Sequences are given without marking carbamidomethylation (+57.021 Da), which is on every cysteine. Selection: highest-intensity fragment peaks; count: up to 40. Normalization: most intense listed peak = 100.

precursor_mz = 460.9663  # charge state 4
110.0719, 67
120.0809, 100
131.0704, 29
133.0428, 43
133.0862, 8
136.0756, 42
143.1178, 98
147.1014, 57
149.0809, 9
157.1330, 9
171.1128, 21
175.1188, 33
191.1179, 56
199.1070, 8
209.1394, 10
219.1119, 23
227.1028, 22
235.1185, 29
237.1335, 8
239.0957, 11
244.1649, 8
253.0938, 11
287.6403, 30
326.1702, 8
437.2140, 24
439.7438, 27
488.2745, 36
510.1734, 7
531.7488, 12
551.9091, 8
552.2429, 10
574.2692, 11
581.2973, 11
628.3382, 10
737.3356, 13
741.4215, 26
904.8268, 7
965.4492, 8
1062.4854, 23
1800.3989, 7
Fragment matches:
  175.1188 y1
  437.2140 y3
  219.1119 y3²⁺
  574.2692 y4
  287.6403 y4²⁺
  737.3356 y5
  965.4492 y7
  1062.4854 y8
  531.7488 y8²⁺
  581.2973 y9²⁺
  171.1128 b2
  143.1178 a2
  199.1070 internal PE-CO
  209.1394 internal HV-CO
  227.1028 internal PE
  237.1335 internal HV
  253.0938 internal DH
  326.1702 internal VPE
  510.1734 internal CPDH
  110.0719 imm H
  120.0809 imm F
  133.0428 imm C(cam)
  136.0756 imm Y
Proposed peptide: GLCPDHVPEVYHFDR - 99%
Elemental formula: C82H117N23O24S | Matched intensity: 65% | Bonds covered: 8 of 14 | From protein: Methylthioribose kinase 1 (MTK1, Q7XR61) | Protein positions: 103-117 | Neutral mass: 1839.836 Da | Order not fixed by the main ion series: G1-L2, C3-H6, E9-V10, F13-D14

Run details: The sample comes from Oryza sativa. The study identifies proteins that bind the rice protein MHZ9 by immunoprecipitation and mass spectrometry. Ethylene-treated etiolated seedlings expressing GFP-MHZ9 were to be compared with wild-type seedlings as negative control. Sample conditions: material: etiolated seedlings; treatment: ethylene; dose: 10 μL/L; time: 8 h ethylene, 2-day-old seedlings; extract: GFP-Trap immunoprecipitation. Protein cleavage by trypsin. Spectra from Q Exactive.